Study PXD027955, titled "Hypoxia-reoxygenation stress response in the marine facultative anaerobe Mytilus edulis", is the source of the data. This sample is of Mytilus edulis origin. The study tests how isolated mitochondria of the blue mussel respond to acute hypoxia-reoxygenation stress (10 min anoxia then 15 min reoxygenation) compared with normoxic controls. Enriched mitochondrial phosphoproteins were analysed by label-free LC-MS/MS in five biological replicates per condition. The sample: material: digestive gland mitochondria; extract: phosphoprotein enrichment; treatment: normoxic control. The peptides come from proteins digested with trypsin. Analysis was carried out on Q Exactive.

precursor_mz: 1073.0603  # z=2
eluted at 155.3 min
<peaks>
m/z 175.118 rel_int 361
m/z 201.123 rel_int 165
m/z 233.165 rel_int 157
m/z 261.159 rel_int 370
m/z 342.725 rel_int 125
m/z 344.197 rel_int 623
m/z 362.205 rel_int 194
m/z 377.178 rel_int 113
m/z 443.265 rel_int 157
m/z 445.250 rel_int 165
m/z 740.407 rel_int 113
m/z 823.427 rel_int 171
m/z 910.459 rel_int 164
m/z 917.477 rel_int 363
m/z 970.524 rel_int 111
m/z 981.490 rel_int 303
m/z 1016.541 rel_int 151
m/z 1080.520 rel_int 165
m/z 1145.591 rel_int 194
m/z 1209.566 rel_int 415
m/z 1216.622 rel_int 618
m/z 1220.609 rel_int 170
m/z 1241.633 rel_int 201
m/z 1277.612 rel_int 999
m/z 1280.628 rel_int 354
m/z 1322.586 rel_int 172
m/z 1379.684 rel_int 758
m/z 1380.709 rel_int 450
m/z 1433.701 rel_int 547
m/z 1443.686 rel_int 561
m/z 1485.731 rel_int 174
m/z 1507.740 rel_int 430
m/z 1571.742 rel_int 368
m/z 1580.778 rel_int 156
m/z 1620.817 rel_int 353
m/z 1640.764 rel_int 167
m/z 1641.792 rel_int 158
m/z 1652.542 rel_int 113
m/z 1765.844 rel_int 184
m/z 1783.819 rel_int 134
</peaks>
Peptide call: FLTVLQYAEVFLEM[Oxidation]AAQR - fairly confident, 90%
Theoretical neutral mass: 2144.0976 Da | Precursor mass error: +3.9 ppm | Share of listed intensity explained: 51% | Protein: Peroxisomal membrane protein PEX16 (MEDL_2328, A0A8S3PVE6) | Organism: Mytilus edulis | Neutral mass: 2144.106 Da | Order not shown by the fragments: F1-L2, V4-L5, A8-V10, F11-M14, A15-Q17
Peak identities:
- y1, 175.118
- a2, 233.165
- b2, 261.159
- b3-H2O, 344.197
- b3, 362.205
- b4-H2O, 443.265
- y4, 445.250
- y8-CH4SO, 917.477
- y8, 981.490
- y10-CH4SO, 1145.591
- y11-CH4SO, 1216.622
- y11, 1280.628
- y12-CH4SO, 1379.684
- y12, 1443.686
- y13-CH4SO, 1507.740
- y13, 1571.742